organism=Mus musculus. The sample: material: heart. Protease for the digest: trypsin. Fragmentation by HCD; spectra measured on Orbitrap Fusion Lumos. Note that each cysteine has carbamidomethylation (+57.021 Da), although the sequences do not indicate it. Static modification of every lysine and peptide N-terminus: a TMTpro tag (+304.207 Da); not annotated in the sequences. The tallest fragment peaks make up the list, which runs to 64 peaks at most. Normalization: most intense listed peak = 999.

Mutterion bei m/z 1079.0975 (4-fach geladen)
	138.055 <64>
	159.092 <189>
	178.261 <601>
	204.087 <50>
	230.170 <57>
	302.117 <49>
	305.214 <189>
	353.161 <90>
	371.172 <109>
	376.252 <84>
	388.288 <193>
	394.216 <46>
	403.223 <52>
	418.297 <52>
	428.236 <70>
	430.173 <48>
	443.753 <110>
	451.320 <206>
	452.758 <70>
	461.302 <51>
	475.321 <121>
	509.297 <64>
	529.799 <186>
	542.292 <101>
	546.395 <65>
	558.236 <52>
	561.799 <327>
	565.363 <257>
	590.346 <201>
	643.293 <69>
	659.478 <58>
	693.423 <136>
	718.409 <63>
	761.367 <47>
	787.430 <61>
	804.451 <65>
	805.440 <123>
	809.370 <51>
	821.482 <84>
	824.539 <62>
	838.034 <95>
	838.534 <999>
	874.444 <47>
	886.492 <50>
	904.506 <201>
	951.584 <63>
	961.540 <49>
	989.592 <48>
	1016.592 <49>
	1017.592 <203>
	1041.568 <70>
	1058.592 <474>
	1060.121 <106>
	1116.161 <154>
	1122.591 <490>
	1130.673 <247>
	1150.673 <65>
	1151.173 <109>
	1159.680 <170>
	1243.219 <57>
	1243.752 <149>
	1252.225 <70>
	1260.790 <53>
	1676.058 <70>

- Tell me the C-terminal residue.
  K, that is, lysine.

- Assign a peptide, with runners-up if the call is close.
  AVDQSVLLLKPESELSPSWIYNLPGM[Oxidation]QQNK
ID confidence: 0.98

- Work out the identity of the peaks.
  838.534 -> b10++ | 1122.591 -> y7 | 1058.592 -> y7-CH4SO | 561.799 -> y7++ | 565.363 -> y2 | 1130.673 -> b8 | 451.320 -> y1 | 1017.592 -> b7 | 904.506 -> b6 | 590.346 -> b3 | 159.092 -> immonium W | 305.214 -> cleaved tag | 529.799 -> y7-CH4SO++ | 1159.680 -> b16++ | 1116.161 -> b15++ | 1243.752 -> b9 | 693.423 -> y3 | 805.440 -> b5 | 475.321 -> b2 | 1151.173 -> b16-NH3++ | 371.172 -> internal-PSW | 353.161 -> internal-PSW-H2O | 376.252 -> b1 | 821.482 -> y4 | 1676.058 -> b10 | 643.293 -> internal-PESELS | 804.451 -> y4-NH3 | 1150.673 -> b16-H2O++ | 546.395 -> internal-LK | 718.409 -> b4 | 951.584 -> b12++ | 787.430 -> b5-H2O | 659.478 -> internal-LLK | 558.236 -> internal-PGM[Oxidation]QQ | 886.492 -> b6-H2O | 961.540 -> y6-CH4SO | 302.117 -> internal-PGM[Oxidation] | 430.173 -> internal-PGM[Oxidation]Q | 989.592 -> a7 | 761.367 -> internal-PSWIYN

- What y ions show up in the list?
  y1, y2, y3, y4 and y7.